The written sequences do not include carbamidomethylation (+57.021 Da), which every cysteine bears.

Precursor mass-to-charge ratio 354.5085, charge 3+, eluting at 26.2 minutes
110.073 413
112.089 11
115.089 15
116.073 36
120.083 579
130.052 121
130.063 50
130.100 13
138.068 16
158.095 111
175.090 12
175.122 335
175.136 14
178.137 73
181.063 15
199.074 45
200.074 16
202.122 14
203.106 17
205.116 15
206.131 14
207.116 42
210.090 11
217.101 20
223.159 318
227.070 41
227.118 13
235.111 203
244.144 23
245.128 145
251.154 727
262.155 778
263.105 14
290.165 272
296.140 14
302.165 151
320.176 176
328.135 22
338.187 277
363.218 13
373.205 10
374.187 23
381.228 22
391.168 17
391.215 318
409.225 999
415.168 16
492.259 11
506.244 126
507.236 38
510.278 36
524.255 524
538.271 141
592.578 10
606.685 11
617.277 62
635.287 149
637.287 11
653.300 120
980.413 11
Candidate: HLSAEDFSR
Assignment confidence: 99%
Modifications: none
Calculated mass: 1060.4938 Da
Matched intensity: 84%
Organism: Homo sapiens
Neutral mass: 1060.504 Da
Order taken from the database: H1-L2
Assignments: 175.12 -> y1 | 262.16 -> y2 | 524.26 -> y4 | 251.15 -> b2 | 338.19 -> b3 | 409.23 -> b4 | 205.12 -> b4²⁺ | 538.27 -> b5 | 653.30 -> b6 | 158.10 -> y1-NH3 | 244.14 -> y2-H2O | 245.13 -> y2-NH3 | 506.24 -> y4-H2O | 320.18 -> b3-H2O | 391.22 -> b4-H2O | 635.29 -> b6-H2O | 223.16 -> a2 | 381.23 -> a4 | 510.28 -> a5 | 207.12 -> internal FS-CO | 217.10 -> internal FS-H2O | 235.11 -> internal FS | 263.11 -> internal DF | 110.07 -> Imm-H | 112.09 -> Imm-R-NH3 | 120.08 -> Imm-F

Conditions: Species sampled: Homo sapiens. Proteins were cut into peptides with trypsin. The experiment used HCD for fragmentation.